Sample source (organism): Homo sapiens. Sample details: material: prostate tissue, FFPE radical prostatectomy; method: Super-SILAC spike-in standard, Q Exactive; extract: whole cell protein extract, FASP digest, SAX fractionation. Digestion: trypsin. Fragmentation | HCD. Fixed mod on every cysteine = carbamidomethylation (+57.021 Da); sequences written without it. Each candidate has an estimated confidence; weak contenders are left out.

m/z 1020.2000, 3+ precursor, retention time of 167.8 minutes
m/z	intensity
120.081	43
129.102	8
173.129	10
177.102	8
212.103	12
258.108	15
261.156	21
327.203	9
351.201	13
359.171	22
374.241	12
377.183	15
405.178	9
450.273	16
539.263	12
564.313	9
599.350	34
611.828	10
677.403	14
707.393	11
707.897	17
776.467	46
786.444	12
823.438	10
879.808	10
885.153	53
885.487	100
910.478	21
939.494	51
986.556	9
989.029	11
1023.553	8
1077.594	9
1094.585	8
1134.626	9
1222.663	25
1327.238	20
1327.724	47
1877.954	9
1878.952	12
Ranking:
* EAGFPPGVVN(deam)IVPGFGPTVGAAISSHPQINK [85%]
PTMs: deamidation on N10
Formula: C140H216N36O41
Precursor mass error: -4.6 ppm
Matched intensity: 53%
Backbone bonds with an ion: 12 of 30
From protein: Retinaldehyde dehydrogenase 3 (ALDH1A3, P47895)
Protein positions: 222-252
Organism: Homo sapiens
Neutral mass: 3057.578 Da
Residues the ladder does not order: E1-G3, P5-I11, P13-V19, G20-A21, S25-H26, P27-Q28, N30-K31
Identified fragments:
* 120.081 = Imm-F
* 129.102 = y1-H2O+
* 258.108 = b3+
* 261.156 = y2+
* 351.201 = int PPGV
* 359.171 = int PGFG
* 374.241 = y3+
* 377.183 = a4+
* 405.178 = b4+
* 450.273 = int PPGVV
* 599.350 = y5+
* 611.828 = y12++
* 823.438 = y7+
* 910.478 = y8+
* 939.494 = y19++
* 989.029 = y20++
* 1023.553 = y9+
* 1094.585 = y10+
* 1222.663 = y12+
* 1327.724 = y27++
* 1877.954 = y19+
* 1878.952 = y19+ 13C